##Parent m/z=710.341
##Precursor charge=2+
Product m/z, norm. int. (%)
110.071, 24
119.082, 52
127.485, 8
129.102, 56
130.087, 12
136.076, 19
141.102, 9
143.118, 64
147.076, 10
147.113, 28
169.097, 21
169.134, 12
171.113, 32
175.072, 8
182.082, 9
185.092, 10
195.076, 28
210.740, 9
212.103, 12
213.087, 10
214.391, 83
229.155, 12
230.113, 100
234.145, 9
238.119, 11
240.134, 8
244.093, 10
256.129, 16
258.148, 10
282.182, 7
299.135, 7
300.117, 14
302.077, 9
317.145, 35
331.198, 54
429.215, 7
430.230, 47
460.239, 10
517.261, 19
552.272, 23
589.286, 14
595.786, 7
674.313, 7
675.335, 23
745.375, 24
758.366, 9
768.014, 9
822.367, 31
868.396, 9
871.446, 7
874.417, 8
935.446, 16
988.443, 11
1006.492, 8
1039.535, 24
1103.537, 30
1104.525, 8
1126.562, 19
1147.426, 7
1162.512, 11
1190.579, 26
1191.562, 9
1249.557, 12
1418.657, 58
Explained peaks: 147.113 (y1), 430.230 (y4), 517.261 (y5), 675.335 (y7), 822.367 (y8), 935.446 (y9), 1006.492 (y10), 1103.537 (y11), 552.272 (y11 2+), 1190.579 (y12), 595.786 (y12 2+), 230.113 (b2), 317.145 (b3), 129.102 (y1-H2O), 130.087 (y1-NH3), 258.148 (y2-H2O), 758.366 (y8-CH4SO), 871.446 (y9-CH4SO), 1039.535 (y11-CH4SO), 212.103 (b2-H2O), 213.087 (b2-NH3), 299.135 (b3-H2O), 300.117 (b3-NH3), 238.119 (internal SPA-H2O), 256.129 (internal SPA), 282.182 (internal PAI), 429.215 (internal PAIM(ox))
Best candidate: TQSPAIM(ox)SASPGEK (likely, 70%); TQSPALM(ox)SASPGEK (unlikely, 25%)
The sequence fits with Ile and with Leu.
Neutral mass: 1418.667 Da

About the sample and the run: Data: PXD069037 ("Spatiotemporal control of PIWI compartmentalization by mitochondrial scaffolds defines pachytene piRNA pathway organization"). Organism of origin: Mus musculus. The protein sample was treated with trypsin for digestion. The instrument used was Q Exactive. Peaks come from MaxQuant's processed lists, in which most multiply charged fragments are given as 1+.